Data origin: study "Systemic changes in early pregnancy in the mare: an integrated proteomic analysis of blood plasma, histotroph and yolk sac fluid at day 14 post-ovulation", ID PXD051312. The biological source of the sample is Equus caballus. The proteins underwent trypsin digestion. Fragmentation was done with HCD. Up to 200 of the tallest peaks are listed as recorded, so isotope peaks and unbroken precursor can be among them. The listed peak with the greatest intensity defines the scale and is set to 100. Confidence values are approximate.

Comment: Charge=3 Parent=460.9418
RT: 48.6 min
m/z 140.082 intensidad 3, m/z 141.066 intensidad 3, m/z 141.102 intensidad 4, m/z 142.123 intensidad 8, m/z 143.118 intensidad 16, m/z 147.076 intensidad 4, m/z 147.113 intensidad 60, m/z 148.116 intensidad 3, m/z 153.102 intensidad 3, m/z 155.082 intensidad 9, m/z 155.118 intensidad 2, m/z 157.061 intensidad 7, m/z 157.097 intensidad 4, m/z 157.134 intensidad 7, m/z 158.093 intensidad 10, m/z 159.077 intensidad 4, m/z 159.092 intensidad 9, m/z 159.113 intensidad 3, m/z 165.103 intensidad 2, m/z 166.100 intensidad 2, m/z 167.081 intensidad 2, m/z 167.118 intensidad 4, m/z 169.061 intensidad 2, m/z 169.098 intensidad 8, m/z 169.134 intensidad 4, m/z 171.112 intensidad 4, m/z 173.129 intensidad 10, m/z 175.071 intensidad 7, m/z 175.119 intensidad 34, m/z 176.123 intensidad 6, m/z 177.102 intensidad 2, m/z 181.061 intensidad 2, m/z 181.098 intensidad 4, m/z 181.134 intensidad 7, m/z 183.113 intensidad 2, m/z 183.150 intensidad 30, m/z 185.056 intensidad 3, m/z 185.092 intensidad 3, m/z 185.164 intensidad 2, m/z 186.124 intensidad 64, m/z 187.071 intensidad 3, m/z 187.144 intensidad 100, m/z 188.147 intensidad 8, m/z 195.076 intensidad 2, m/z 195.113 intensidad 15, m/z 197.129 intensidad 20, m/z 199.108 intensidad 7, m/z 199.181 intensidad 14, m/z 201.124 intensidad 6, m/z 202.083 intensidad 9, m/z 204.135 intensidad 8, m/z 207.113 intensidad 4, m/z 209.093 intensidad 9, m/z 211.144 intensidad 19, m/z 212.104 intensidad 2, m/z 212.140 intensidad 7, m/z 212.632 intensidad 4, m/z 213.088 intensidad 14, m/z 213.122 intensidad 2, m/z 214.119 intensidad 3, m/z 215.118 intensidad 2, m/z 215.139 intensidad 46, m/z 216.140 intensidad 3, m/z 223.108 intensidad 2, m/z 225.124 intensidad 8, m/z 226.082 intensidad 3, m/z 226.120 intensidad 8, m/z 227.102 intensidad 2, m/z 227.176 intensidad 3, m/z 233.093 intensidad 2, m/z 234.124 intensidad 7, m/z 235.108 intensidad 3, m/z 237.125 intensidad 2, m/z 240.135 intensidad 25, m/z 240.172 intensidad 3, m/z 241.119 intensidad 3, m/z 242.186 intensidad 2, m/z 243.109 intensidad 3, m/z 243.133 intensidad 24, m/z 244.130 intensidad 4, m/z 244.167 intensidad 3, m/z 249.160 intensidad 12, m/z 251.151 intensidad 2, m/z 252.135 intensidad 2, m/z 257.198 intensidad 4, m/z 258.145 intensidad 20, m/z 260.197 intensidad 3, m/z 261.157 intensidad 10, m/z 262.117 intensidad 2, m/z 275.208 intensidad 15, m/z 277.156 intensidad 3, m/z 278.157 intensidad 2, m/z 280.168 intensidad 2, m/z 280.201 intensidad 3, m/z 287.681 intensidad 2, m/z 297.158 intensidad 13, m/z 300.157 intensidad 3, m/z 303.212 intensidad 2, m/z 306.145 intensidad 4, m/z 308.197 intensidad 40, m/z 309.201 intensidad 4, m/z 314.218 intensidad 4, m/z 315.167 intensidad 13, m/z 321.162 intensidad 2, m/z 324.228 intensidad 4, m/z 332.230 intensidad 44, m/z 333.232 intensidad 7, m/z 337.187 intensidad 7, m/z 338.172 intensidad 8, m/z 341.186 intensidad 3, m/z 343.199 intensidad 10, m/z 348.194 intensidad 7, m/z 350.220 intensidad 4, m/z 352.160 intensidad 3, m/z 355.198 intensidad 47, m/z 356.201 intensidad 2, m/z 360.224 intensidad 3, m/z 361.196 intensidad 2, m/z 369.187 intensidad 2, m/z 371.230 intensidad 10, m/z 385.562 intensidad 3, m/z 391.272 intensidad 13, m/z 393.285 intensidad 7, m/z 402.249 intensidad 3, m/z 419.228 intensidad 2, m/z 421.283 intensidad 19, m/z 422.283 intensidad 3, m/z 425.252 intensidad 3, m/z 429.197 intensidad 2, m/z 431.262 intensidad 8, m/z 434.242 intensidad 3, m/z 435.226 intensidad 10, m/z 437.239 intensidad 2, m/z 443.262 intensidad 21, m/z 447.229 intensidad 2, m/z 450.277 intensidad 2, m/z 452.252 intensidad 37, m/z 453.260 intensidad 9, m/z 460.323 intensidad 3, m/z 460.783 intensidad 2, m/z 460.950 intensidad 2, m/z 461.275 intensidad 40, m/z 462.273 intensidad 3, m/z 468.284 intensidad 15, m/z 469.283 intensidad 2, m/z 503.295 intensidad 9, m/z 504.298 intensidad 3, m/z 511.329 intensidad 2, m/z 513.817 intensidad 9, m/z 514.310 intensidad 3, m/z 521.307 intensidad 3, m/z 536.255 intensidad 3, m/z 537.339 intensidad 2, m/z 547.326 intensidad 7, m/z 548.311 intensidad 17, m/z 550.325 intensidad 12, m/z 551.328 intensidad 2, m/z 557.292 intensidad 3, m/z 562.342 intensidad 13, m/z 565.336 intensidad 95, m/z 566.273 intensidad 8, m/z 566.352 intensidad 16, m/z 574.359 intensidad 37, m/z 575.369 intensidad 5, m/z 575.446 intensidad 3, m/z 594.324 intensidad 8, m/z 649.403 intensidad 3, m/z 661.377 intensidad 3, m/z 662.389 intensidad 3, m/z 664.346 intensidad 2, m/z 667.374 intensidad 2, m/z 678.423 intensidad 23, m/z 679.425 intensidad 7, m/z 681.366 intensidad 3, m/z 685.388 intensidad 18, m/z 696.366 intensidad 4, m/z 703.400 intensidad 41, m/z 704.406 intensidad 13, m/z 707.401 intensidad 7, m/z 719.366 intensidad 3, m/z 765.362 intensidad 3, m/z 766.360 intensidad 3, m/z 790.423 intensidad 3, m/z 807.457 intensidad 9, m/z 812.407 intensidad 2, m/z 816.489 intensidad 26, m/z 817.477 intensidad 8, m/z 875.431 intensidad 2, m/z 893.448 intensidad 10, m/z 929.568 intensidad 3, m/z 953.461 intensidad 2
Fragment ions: 147.113 [y1], 148.116 [y1+i], 159.077 [internal EG-CO], 167.118 [internal PP-CO], 169.061 [internal EG-H2O], 169.098 [b3-H2O²⁺], 183.150 [internal PL-CO], 186.124 [internal GK], 187.071 [internal EG], 195.113 [internal PP], 199.108 [internal EP-CO], 199.181 [internal LL-CO], 209.093 [internal EP-H2O], 211.144 [internal PL], 215.139 [internal LE-CO], 216.140 [internal LE-CO+i], 225.124 [internal LE-H2O], 227.102 [internal EP], 227.176 [internal LL], 240.135 [b2-H2O], 241.119 [b2-NH3], 243.133 [internal LE], 257.198 [y2-H2O], 258.145 [b2], 275.208 [y2], 287.681 [y5²⁺], 297.158 [internal EGK-H2O], 300.157 [internal LEG], 308.197 [internal PPL], 309.201 [internal PPL+i], 314.218 [y3-H2O], 315.167 [internal EGK], 324.228 [internal PLL], 332.230 [y3], 333.232 [y3+i], 337.187 [b3-H2O], 338.172 [b3-NH3], 343.199 [y6-H2O²⁺], 355.198 [b3], 356.201 [b3+i], 421.283 [internal PPLL], 422.283 [internal PPLL+i], 429.197 [internal ELEG], 434.242 [b4-H2O], 435.226 [b4-NH3], 437.239 [internal EPPL], 443.262 [y4-H2O], 452.252 [b4], 453.260 [b4+i], 513.817 [y9²⁺], 537.339 [a5], 547.326 [b5-H2O], 548.311 [b5-NH3], 550.325 [internal PPLLE], 551.328 [internal PPLLE+i], 562.342 [y10²⁺], 565.336 [b5], 566.352 [internal PLLEL], 574.359 [y5], 678.423 [b6], 679.425 [b6+i], 685.388 [y6-H2O], 703.400 [y6], 704.406 [y6+i], 807.457 [b7], 816.489 [y7], 929.568 [y8]
Candidate: KEPPLLELEGKK
Match probability: 99%
Alternative assignments: none
Calculated mass: 1379.8024 Da; Explained intensity: 59%; Bonds covered: 9 of 11; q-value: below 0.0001; Order not fixed by the main ion series: K1-E2, L8-E9